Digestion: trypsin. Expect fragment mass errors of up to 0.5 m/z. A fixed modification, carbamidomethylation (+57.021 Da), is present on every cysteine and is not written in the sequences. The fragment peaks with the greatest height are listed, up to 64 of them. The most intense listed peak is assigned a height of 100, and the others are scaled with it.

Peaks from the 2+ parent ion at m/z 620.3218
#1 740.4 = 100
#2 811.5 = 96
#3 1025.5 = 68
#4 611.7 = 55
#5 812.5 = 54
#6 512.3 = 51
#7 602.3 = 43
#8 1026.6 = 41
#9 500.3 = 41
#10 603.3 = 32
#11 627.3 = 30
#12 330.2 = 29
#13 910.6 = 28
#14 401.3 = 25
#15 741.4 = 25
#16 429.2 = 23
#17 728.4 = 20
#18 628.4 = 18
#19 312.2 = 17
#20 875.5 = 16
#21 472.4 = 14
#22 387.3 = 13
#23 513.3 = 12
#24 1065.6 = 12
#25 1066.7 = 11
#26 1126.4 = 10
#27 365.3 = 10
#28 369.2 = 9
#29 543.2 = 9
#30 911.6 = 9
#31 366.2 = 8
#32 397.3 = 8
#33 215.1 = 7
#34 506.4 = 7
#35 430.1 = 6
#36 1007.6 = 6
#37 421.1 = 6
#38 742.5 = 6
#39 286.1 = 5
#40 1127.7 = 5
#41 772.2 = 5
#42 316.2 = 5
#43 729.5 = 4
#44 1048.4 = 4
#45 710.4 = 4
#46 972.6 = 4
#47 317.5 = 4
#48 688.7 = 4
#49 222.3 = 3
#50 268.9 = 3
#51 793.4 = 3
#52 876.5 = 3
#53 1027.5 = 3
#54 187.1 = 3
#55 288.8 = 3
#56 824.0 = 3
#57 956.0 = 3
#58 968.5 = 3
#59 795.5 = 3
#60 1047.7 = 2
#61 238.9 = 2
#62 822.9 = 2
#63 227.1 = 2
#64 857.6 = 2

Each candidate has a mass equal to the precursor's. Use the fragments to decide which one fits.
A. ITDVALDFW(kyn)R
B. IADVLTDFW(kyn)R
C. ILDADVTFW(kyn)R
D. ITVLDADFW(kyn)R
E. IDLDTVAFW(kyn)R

Candidate A.

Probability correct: 90%
Peaks accounted for:
a2 187.1
b2 215.1
b3-H2O 312.2
b3 330.2
y2 365.3
a4 401.3
b4 429.2
b4 M+1 430.1
b5 500.3
y3 512.3
precursor-H2O++ 611.7
y4 627.3
b7-H2O 710.4
b7 728.4
b7 M+1 729.5
y5 740.4
y5 M+1 741.4
y6-H2O 793.4
y6 811.5
y6 M+1 812.5
b8-H2O 857.6
b8 875.5
b8 M+1 876.5
y7 910.6
y7 M+1 911.6
y8-H2O 1007.6
y8 1025.5
y8 M+1 1026.6
b9-H2O 1047.7
b9 1065.6